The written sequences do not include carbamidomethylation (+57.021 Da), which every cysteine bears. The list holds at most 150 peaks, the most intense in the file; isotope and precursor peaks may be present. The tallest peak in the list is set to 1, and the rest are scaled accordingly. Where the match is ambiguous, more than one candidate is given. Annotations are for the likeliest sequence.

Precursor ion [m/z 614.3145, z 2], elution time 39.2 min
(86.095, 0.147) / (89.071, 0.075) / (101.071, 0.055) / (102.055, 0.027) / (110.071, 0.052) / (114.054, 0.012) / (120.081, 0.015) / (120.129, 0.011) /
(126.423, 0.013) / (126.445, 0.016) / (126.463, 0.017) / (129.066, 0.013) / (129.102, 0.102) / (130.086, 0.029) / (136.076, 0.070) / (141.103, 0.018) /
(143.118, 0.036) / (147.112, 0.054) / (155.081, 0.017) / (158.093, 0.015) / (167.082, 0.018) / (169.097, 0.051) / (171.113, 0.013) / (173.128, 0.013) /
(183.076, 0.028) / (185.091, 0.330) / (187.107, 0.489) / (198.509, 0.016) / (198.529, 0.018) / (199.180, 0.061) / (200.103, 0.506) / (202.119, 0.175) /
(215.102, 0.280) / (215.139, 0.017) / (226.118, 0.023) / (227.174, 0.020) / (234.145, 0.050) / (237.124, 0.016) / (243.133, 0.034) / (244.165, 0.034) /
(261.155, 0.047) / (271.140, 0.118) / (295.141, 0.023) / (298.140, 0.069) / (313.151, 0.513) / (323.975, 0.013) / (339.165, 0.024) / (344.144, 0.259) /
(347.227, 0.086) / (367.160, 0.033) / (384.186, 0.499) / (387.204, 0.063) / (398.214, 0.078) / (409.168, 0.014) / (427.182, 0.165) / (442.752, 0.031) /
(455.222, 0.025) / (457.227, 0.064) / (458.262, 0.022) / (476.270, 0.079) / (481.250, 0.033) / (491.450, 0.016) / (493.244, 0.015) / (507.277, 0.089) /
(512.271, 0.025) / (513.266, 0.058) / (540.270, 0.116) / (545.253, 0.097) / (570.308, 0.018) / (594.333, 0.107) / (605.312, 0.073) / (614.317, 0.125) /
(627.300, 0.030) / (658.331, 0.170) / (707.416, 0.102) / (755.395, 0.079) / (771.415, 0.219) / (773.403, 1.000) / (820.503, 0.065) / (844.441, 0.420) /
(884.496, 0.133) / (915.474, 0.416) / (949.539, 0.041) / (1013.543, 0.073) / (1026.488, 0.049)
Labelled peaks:
* 86.095 = immonium L/I
* 101.071 = immonium Q
* 102.055 = immonium E
* 114.054 = b1+
* 129.102 = y1-H2O+
* 130.086 = y1-NH3+
* 141.103 = int(AP-CO)
* 147.112 = y1+
* 167.082 = b2-H2O+
* 169.097 = int(AP)
* 185.091 = b2+
* 200.103 = int(AQ)
* 215.139 = int(EL-CO)
* 234.145 = y2+
* 243.133 = int(EL)
* 271.140 = int(AQA)
* 295.141 = b3-H2O+
* 298.140 = int(PAE)
* 313.151 = b3+
* 347.227 = y3+
* 367.160 = b4-NH3+
* 384.186 = b4+
* 387.204 = y7++
* 427.182 = int(PAEE)
* 455.222 = b5+
* 458.262 = y4-H2O+
* 476.270 = y4+
* 513.266 = y10-H2O++
* 605.312 = y5+
* 627.300 = int(PAEELS)
* 755.395 = y7-H2O+
* 773.403 = y7+
* 844.441 = y8+
* 915.474 = y9+
Peptide candidates:
1. (+42.01)-AAQAAPAEELSK, high
Monoisotopic mass: 1226.6143 Da
Cleavages seen: 10 of 11
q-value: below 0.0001
Stretches of unproven order: P6-A7
Likely co-fragmented peptide: DVELLLM(+15.99)HNK, 2+, precursor 614.32. Ions: b2+ 215.102, y2+ 261.155, b3+ 344.144, y3+ 398.214, b4+ 457.227, b5+ 570.308, y5+ 658.331, y6+ 771.415, y7+ 884.496, y8+ 1013.543

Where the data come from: Taxon: Sordaria macrospora. The sample: strain: R19027 (wild type); genotype: wild type; genome: PRJNA391581; material: mycelium; time: 7 days; medium: BMM liquid medium; method: trypsin digestion, pH 8. The peptides come from proteins digested with trypsin.